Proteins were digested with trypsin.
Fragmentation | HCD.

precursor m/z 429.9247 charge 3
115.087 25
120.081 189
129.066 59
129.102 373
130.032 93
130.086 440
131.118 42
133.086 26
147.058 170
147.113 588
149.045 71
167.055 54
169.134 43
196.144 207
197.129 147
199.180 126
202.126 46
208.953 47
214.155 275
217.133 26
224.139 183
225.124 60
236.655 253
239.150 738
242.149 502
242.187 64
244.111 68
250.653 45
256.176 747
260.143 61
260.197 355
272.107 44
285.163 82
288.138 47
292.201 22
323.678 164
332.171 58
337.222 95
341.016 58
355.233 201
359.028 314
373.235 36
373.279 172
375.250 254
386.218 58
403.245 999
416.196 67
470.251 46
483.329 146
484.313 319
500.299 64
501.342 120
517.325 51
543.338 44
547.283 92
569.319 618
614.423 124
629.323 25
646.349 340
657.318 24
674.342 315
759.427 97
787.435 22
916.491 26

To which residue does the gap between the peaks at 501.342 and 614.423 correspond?
A difference of 113.081 is observed; it matches leucine or isoleucine (L/I), residue mass 113.084.

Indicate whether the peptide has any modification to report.
Yes, record propionamide on C5.

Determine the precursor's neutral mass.
Mass (neutral) 1286.752 Da, computed as (m/z − 1.00728) × 3.

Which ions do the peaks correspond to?
147.113 (y1), 260.197 (y2), 373.279 (y3), 501.342 (y4), 614.423 (y5), 256.176 (b2), 403.245 (b3), 202.126 (b3^2), 500.299 (b4), 250.653 (b4^2), 674.342 (b5), 787.435 (b6), 129.102 (y1-18), 130.086 (y1-17), 242.187 (y2-18), 483.329 (y4-18), 484.313 (y4-17), 239.150 (b2-17), 120.081 (b2-17^2), 386.218 (b3-17), 657.318 (b5-17), 375.250 (a3), 646.349 (a5), 759.427 (a6), 214.155 (internal IQ-28), 242.149 (internal IQ), 244.111 (internal PC[Propionamide]-28), 260.143 (internal C[Propionamide]I-28), 272.107 (internal PC[Propionamide]), 288.138 (internal C[Propionamide]I), 355.233 (internal IQI), 416.196 (internal C[Propionamide]IQ)

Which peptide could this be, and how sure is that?
VRFPC[Propionamide]IQIIK, 90%

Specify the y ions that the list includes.
y1, y2, y3, y4 and y5.

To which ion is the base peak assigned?
You are looking at b3 at m/z 403.245, which corresponds to the first 3 residues (VRF), charge 1+.

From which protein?
Large ribosomal subunit protein eL20y (RPL18AB, P51418), residues 118 to 127 (not unique: other genes encoding it, 8).

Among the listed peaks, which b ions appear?
b2, b3, b4, b5 and b6.